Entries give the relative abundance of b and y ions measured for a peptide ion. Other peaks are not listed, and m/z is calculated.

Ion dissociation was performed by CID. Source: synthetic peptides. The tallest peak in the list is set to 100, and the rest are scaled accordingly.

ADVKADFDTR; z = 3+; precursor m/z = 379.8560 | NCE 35
187.0713 18 b2
196.1004 2 y3^2
269.6346 7 y4^2
276.1666 30 y2
286.1397 2 b3
300.6530 4 b6^2
327.1481 2 y5^2
362.6667 2 y6^2
391.1936 14 y3
414.2347 2 b4
426.7141 18 y7^2
431.7007 10 b8^2
476.2484 100 y8^2
533.7618 42 y9^2
538.2620 4 y4
600.2988 5 b6
724.3260 4 y6
747.3672 1 b7

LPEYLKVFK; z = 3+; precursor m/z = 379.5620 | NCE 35
463.7709 4 y7^2
503.2500 4 b4
512.2973 100 y8^2

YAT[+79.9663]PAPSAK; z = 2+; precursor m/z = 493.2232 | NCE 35
235.1077 18 b2
285.6659 5 y6^2
305.1819 2 y3
402.2347 19 y4
411.6915 3 y8^2
416.1217 62 b3
473.2718 5 y5
570.3246 100 y6
584.2116 5 b5
751.3386 24 y7
822.3757 5 y8

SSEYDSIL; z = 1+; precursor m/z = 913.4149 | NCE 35
467.1772 2 b4
582.2042 8 b5
610.3083 3 y5
669.2362 11 b6
739.3509 2 y6
782.3203 100 b7

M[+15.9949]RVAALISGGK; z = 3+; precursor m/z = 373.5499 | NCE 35
131.0815 2 y3^2
147.1128 5 y1
174.5975 2 y4^2
202.1097 1 b3^2
204.1343 2 y2
231.1396 31 y5^2
237.6283 5 b4^2
261.1557 34 y3
273.1469 19 b5^2
287.6816 23 y6^2
323.2001 6 y7^2
329.6889 74 b6^2
348.1878 100 y4
358.7187 4 y8^2
386.2309 82 b7^2
403.2122 2 b3
429.7469 33 b8^2
461.2718 80 y5
474.2493 11 b4
486.3035 2 y10^2
486.7684 3 b10^2
545.2864 41 b5
574.3559 12 y6
645.3930 3 y7
658.3705 44 b6

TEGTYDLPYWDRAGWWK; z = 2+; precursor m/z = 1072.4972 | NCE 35
333.1921 2 y2
389.1667 2 b4
552.2300 2 b5
576.2929 5 y4
634.3040 2 y9^2
647.3300 5 y5
667.2570 12 b6
682.8304 9 y10^2
739.3724 19 y11^2
780.3410 6 b7
796.8859 3 y12^2
803.4311 34 y6
813.3652 4 b14^2
877.3938 5 b8
878.4175 10 y13^2
906.4048 4 b15^2
918.4581 13 y7
928.9414 13 y14^2
957.4521 60 y15^2
999.4445 11 b16^2
1021.9734 7 y16^2
1040.4572 39 b9
1104.5374 15 y8
1226.5364 3 b10
1267.6007 9 y9
1341.5634 8 b11
1364.6534 100 y10
1477.7375 45 y11
1497.6644 4 b12
1568.7015 8 b13
1592.7645 9 y12
1755.8278 3 y13
1811.8024 10 b15
1997.8817 2 b16

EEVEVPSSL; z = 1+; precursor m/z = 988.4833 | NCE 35
358.1609 8 b3
403.2187 100 y4
487.2035 12 b4
502.2871 10 y5
586.2719 64 b5
631.3297 4 y6
683.3246 3 b6
730.3981 4 y7
770.3567 4 b7
857.3887 26 b8

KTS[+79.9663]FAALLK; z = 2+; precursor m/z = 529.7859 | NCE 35
230.1499 28 b2
260.1969 35 y2
331.7154 2 y6^2
373.2809 26 y3
397.1483 7 b3
415.2146 3 y7^2
444.3181 27 y4
465.7384 4 y8^2
515.3552 30 y5
544.2167 2 b4
615.2538 9 b5
662.4236 100 y6
686.2909 15 b6
799.3750 45 b7
829.4219 49 y7
912.4590 54 b8
930.4696 46 y8

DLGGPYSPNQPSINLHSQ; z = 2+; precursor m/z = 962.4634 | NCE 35
343.1612 1 b4
371.1674 6 y3
484.2514 3 y4
598.2944 19 y5
603.2773 10 b6
617.8124 2 y11^2
661.3284 3 y12^2
690.3093 30 b7
711.3784 5 y6
791.3864 34 y14^2
798.4105 5 y7
819.8972 26 y15^2
845.9128 6 b16^2
848.4079 42 y16^2
889.4288 26 b17^2
895.4632 100 y8
901.4050 15 b9
904.9500 15 y17^2
1023.5218 11 y9
1029.4636 47 b10
1126.5164 4 b11
1137.5647 3 y10
1213.5483 3 b12
1234.6174 91 y11
1321.6495 40 y12
1326.6324 13 b13
1440.6754 3 b14
1484.7129 1 y13
1553.7594 5 b15
1581.7656 1 y14

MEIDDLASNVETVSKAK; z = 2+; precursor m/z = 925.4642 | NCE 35
261.0904 2 b2
346.2449 3 y3
374.1744 6 b3
433.2769 24 y4
489.2014 10 b4
532.3453 9 y5
567.3117 3 y11^2
604.2283 20 b5
623.8537 9 y12^2
633.3930 25 y6
681.3672 21 y13^2
717.3124 7 b6
738.8807 20 y14^2
762.4356 31 y7
788.3495 11 b7
795.4227 69 y15^2
852.4114 4 b16^2
859.9440 6 y16^2
861.5040 23 y8
875.3815 6 b8
975.5469 31 y9
989.4244 4 b9
1062.5790 100 y10
1088.4928 12 b10
1133.6161 97 y11
1217.5354 6 b11
1246.7002 38 y12
1318.5831 3 b12
1361.7271 20 y13
1417.6515 4 b13
1476.7540 17 y14
1504.6836 1 b14
1589.8381 3 y15
1632.7786 2 b15
1703.8157 6 b16